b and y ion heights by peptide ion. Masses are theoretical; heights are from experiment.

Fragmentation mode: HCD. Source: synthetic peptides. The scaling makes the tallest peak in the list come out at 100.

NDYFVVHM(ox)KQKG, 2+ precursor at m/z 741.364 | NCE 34
#1 Mz=204.134 i=33.33 label=y2+
#2 Mz=230.077 i=90.28 label=b2+
#3 Mz=332.193 i=8.33 label=y3+
#4 Mz=393.140 i=100.00 label=b3+
#5 Mz=460.288 i=9.72 label=y4+
#6 Mz=540.209 i=27.78 label=b4+
#7 Mz=607.323 i=18.05 label=y5+
#8 Mz=626.829 i=12.50 label=y10++
#9 Mz=639.277 i=12.50 label=b5+
#10 Mz=744.382 i=23.61 label=y6+
#11 Mz=843.451 i=16.66 label=y7+
#12 Mz=942.519 i=18.05 label=y8+
#13 Mz=1089.587 i=13.89 label=y9+
#14 Mz=1150.535 i=6.95 label=b9+

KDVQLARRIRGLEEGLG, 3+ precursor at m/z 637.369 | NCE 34
#1 Mz=189.123 i=50.00 label=y2+
#2 Mz=244.129 i=25.00 label=b2+
#3 Mz=550.315 i=37.51 label=y10++
#4 Mz=768.460 i=25.00 label=b13++
#5 Mz=833.989 i=50.00 label=y15++
#6 Mz=861.492 i=100.00 label=b15++
#7 Mz=891.503 i=62.49 label=y16++

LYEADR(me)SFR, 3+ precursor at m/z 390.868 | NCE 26
#1 Mz=175.119 i=3.00 label=y1+
#2 Mz=277.155 i=2.00 label=b2+
#3 Mz=290.172 i=11.00 label=y4++
#4 Mz=347.685 i=1.00 label=y5++
#5 Mz=383.204 i=14.00 label=y6++
#6 Mz=409.219 i=2.00 label=y3+
#7 Mz=447.725 i=77.98 label=y7++
#8 Mz=529.257 i=100.00 label=y8++

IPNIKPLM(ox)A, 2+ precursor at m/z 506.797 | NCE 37
#1 Mz=211.144 i=18.99 label=b2+
#2 Mz=237.090 i=38.99 label=y2+
#3 Mz=325.187 i=40.99 label=b3+
#4 Mz=332.213 i=3.00 label=b6++
#5 Mz=350.174 i=7.00 label=y3+
#6 Mz=438.271 i=3.00 label=b4+
#7 Mz=447.227 i=100.00 label=y4+
#8 Mz=450.255 i=52.98 label=y8++
#9 Mz=566.366 i=5.00 label=b5+
#10 Mz=575.322 i=34.01 label=y5+
#11 Mz=663.419 i=14.00 label=b6+
#12 Mz=688.406 i=21.00 label=y6+
#13 Mz=776.503 i=1.00 label=b7+
#14 Mz=802.449 i=37.99 label=y7+
#15 Mz=899.502 i=13.00 label=y8+

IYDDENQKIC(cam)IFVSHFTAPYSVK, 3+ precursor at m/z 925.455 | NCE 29
#1 Mz=147.113 i=66.21 label=y1+
#2 Mz=246.181 i=25.98 label=y2+
#3 Mz=277.155 i=38.96 label=b2+
#4 Mz=333.213 i=19.48 label=y3+
#5 Mz=392.182 i=15.59 label=b3+
#6 Mz=507.209 i=10.39 label=b4+
#7 Mz=525.274 i=29.86 label=y9++
#8 Mz=560.269 i=11.69 label=b9++
#9 Mz=568.790 i=46.75 label=y10++
#10 Mz=593.329 i=100.00 label=y5+
#11 Mz=618.325 i=12.99 label=y11++
#12 Mz=636.251 i=14.28 label=b5+
#13 Mz=640.285 i=10.39 label=b10++
#14 Mz=664.366 i=37.67 label=y6+
#15 Mz=691.859 i=27.27 label=y12++
#16 Mz=750.294 i=20.78 label=b6+
#17 Mz=765.414 i=67.53 label=y7+
#18 Mz=828.416 i=45.46 label=y14++
#19 Mz=863.411 i=10.39 label=b14++
#20 Mz=878.353 i=19.48 label=b7+
#21 Mz=884.958 i=32.47 label=y15++
#22 Mz=912.483 i=85.69 label=y8+
#23 Mz=931.941 i=11.69 label=b15++
#24 Mz=949.006 i=28.56 label=y16++
#25 Mz=1005.475 i=27.27 label=b16++
#26 Mz=1006.448 i=24.67 label=b8+
#27 Mz=1013.035 i=12.99 label=y17++
#28 Mz=1049.542 i=54.54 label=y9+
#29 Mz=1055.999 i=20.78 label=b17++
#30 Mz=1070.056 i=20.78 label=y18++
#31 Mz=1091.517 i=44.17 label=b18++
#32 Mz=1119.532 i=37.67 label=b9+
#33 Mz=1134.578 i=24.67 label=y19++
#34 Mz=1136.573 i=76.61 label=y10+
#35 Mz=1140.044 i=12.99 label=b19++
#36 Mz=1221.575 i=11.69 label=b20++
#37 Mz=1235.642 i=27.27 label=y11+
#38 Mz=1249.605 i=53.22 label=y21++
#39 Mz=1265.091 i=14.28 label=b21++
#40 Mz=1279.562 i=14.28 label=b10+
#41 Mz=1331.136 i=16.88 label=y22++
#42 Mz=1382.710 i=22.08 label=y12+
#43 Mz=1392.646 i=23.38 label=b11+

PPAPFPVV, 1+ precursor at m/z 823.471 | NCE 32
#1 Mz=195.113 i=14.00 label=b2+
#2 Mz=217.155 i=3.00 label=y2+
#3 Mz=266.150 i=42.99 label=b3+
#4 Mz=314.207 i=100.00 label=y3+
#5 Mz=363.203 i=25.00 label=b4+
#6 Mz=461.276 i=13.00 label=y4+
#7 Mz=510.271 i=54.00 label=b5+
#8 Mz=558.329 i=46.00 label=y5+
#9 Mz=607.324 i=4.00 label=b6+
#10 Mz=629.366 i=7.00 label=y6+
#11 Mz=706.392 i=15.00 label=b7+
#12 Mz=726.419 i=14.00 label=y7+

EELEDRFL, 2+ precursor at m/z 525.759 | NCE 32
#1 Mz=132.102 i=29.00 label=y1+
#2 Mz=259.092 i=18.01 label=b2+
#3 Mz=279.170 i=5.00 label=y2+
#4 Mz=435.271 i=20.00 label=y3+
#5 Mz=550.298 i=60.99 label=y4+
#6 Mz=679.341 i=100.00 label=y5+
#7 Mz=792.425 i=60.99 label=y6+
#8 Mz=921.468 i=5.00 label=y7+

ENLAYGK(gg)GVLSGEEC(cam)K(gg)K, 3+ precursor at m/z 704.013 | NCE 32
#1 Mz=147.113 i=6.00 label=y1+
#2 Mz=244.093 i=71.00 label=b2+
#3 Mz=357.177 i=32.01 label=b3+
#4 Mz=389.251 i=21.00 label=y2+
#5 Mz=404.187 i=3.00 label=y5++
#6 Mz=432.698 i=4.00 label=y6++
#7 Mz=476.214 i=9.00 label=y7++
#8 Mz=523.767 i=2.00 label=b9++
#9 Mz=532.756 i=6.00 label=y8++
#10 Mz=549.281 i=29.00 label=y3+
#11 Mz=582.290 i=1.00 label=y9++
#12 Mz=648.299 i=1.00 label=b6+
#13 Mz=678.324 i=29.00 label=y4+
#14 Mz=731.870 i=17.00 label=y11++
#15 Mz=760.380 i=23.00 label=y12++
#16 Mz=807.367 i=15.00 label=y5+
#17 Mz=841.912 i=24.00 label=y13++
#18 Mz=864.388 i=60.01 label=y6+
#19 Mz=877.431 i=15.00 label=y14++
#20 Mz=933.973 i=4.00 label=y15++
#21 Mz=947.458 i=3.00 label=b8+
#22 Mz=951.420 i=100.00 label=y7+
#23 Mz=1064.504 i=58.01 label=y8+
#24 Mz=1163.573 i=11.00 label=y9+
#25 Mz=1220.594 i=37.99 label=y10+
#26 Mz=1462.732 i=1.00 label=y11+
#27 Mz=1519.753 i=3.00 label=y12+

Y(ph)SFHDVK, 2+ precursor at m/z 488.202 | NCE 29
#1 Mz=147.113 i=33.01 label=y1+
#2 Mz=246.181 i=64.99 label=y2+
#3 Mz=323.171 i=3.00 label=y5++
#4 Mz=331.069 i=5.00 label=b2+
#5 Mz=361.208 i=12.00 label=y3+
#6 Mz=366.687 i=8.00 label=y6++
#7 Mz=498.267 i=18.01 label=y4+
#8 Mz=615.196 i=13.00 label=b4+
#9 Mz=645.336 i=16.00 label=y5+
#10 Mz=730.223 i=100.00 label=b5+
#11 Mz=732.367 i=14.00 label=y6+
#12 Mz=829.292 i=17.00 label=b6+

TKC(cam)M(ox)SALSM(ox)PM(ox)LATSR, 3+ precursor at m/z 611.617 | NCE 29
#1 Mz=175.119 i=4.00 label=y1+
#2 Mz=230.150 i=8.00 label=b2+
#3 Mz=262.151 i=2.00 label=y2+
#4 Mz=347.681 i=3.00 label=y6++
#5 Mz=348.146 i=6.00 label=b6++
#6 Mz=363.199 i=10.00 label=y3+
#7 Mz=390.181 i=2.00 label=b3+
#8 Mz=396.208 i=100.00 label=y7++
#9 Mz=404.688 i=3.00 label=b7++
#10 Mz=434.236 i=22.00 label=y4+
#11 Mz=448.204 i=4.00 label=b8++
#12 Mz=469.725 i=6.00 label=y8++
#13 Mz=521.722 i=5.00 label=b9++
#14 Mz=537.216 i=2.00 label=b4+
#15 Mz=547.320 i=27.00 label=y5+
#16 Mz=569.783 i=2.00 label=y10++
#17 Mz=605.302 i=6.00 label=y11++
#18 Mz=624.248 i=3.00 label=b5+
#19 Mz=648.818 i=3.00 label=y12++
#20 Mz=694.355 i=9.00 label=y6+
#21 Mz=695.285 i=12.00 label=b6+
#22 Mz=722.336 i=2.00 label=y13++
#23 Mz=786.350 i=4.00 label=b14++
#24 Mz=791.408 i=89.99 label=y7+
#25 Mz=808.369 i=17.00 label=b7+
#26 Mz=895.401 i=9.00 label=b8+
#27 Mz=938.443 i=3.00 label=y8+
#28 Mz=1025.475 i=5.00 label=y9+
#29 Mz=1042.437 i=17.00 label=b9+

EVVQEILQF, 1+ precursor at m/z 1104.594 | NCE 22
#1 Mz=294.145 i=4.00 label=y2+
#2 Mz=328.187 i=1.00 label=b3+
#3 Mz=407.229 i=3.00 label=y3+
#4 Mz=456.245 i=7.00 label=b4+
#5 Mz=520.313 i=4.00 label=y4+
#6 Mz=585.288 i=48.00 label=b5+
#7 Mz=649.356 i=6.00 label=y5+
#8 Mz=698.372 i=100.00 label=b6+
#9 Mz=777.414 i=11.00 label=y6+
#10 Mz=811.456 i=75.00 label=b7+
#11 Mz=876.483 i=5.00 label=y7+
#12 Mz=939.515 i=50.00 label=b8+